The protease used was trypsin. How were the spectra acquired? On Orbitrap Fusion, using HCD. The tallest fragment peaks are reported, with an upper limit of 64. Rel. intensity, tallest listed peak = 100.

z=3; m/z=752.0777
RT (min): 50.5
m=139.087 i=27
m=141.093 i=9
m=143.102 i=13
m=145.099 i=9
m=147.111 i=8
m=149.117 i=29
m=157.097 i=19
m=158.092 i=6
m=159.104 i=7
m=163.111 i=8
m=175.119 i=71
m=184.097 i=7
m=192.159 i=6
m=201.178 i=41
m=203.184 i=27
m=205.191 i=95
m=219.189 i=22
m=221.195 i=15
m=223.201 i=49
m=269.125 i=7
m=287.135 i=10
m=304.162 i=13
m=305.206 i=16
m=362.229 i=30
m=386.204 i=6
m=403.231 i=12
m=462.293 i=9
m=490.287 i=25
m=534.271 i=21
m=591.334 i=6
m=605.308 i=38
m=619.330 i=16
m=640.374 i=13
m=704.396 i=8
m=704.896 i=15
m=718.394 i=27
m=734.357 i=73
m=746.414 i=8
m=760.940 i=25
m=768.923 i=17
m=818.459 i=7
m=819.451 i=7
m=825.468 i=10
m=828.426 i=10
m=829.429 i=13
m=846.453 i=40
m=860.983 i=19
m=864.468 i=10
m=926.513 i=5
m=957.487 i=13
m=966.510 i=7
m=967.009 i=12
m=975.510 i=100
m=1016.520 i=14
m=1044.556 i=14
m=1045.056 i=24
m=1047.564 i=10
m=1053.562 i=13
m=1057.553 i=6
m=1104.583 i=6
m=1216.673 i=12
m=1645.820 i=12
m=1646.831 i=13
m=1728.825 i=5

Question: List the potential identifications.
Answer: {"[iTRAQ8plex]-GQEDLK[iTRAQ8plex]EQLAMVER": "99%"}

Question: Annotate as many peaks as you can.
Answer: y1+ at 175.119; y2+ at 304.162; y3+ at 403.231; y4+ at 534.271; y5+ at 605.308; y6+ at 718.394; y7+ at 846.453; y8+ at 975.510; y9++ at 704.396; y10++ at 760.940; y11++ at 818.459; b1+ at 362.229; b2+ at 490.287; b3+ at 619.330; b4+ at 734.357; b6++ at 640.374; b7++ at 704.896; b8++ at 768.923; b9++ at 825.468; b10++ at 860.983; b11++ at 926.513; y1-NH3+ at 158.092; y2-NH3+ at 287.135; y3-NH3+ at 386.204; y7-H2O+ at 828.426; y8-H2O+ at 957.487; b5-H2O+ at 829.429; a2+ at 462.293; a3+ at 591.334; prec-NH3+++ at 746.414

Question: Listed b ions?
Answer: b1, b2, b3, b4, b6, b7, b8, b9, b10 and b11.

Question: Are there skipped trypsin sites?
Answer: Yes, 1; the enzyme did not cut after K6.

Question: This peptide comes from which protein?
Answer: Myosin-2 (MYH2, Q9TV63), residues 1667 to 1680 (other genes whose proteins hold it: 2).